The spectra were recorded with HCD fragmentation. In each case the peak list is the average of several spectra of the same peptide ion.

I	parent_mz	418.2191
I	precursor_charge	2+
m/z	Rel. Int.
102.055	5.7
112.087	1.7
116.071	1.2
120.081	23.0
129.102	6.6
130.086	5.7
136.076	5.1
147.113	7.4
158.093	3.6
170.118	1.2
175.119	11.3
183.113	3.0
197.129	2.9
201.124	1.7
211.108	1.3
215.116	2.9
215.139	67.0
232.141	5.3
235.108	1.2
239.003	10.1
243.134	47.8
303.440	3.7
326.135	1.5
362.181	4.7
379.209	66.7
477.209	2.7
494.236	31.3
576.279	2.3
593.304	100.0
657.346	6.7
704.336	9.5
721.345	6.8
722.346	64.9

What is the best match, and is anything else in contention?
IEVDFGR
Est. probability: 0.99

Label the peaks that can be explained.
102.055	immonium E
112.087	immonium R-NH3
120.081	immonium F
158.093	y1-NH3
175.119	y1
215.116	y2-NH3
215.139	a2
232.141	y2
243.134	b2
362.181	y3-NH3
379.209	y3
477.209	y4-NH3
494.236	y4
576.279	y5-NH3
593.304	y5
704.336	y6-H2O
722.346	y6

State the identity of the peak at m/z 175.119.
m/z 175.119 is labelled y1, which refers to the last residue (R), charge 1+.

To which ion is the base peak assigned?
m/z 593.304 corresponds to y5, i.e. the last 5 residues (VDFGR), charge 1+.

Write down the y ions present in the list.
y1, y2, y3, y4, y5 and y6.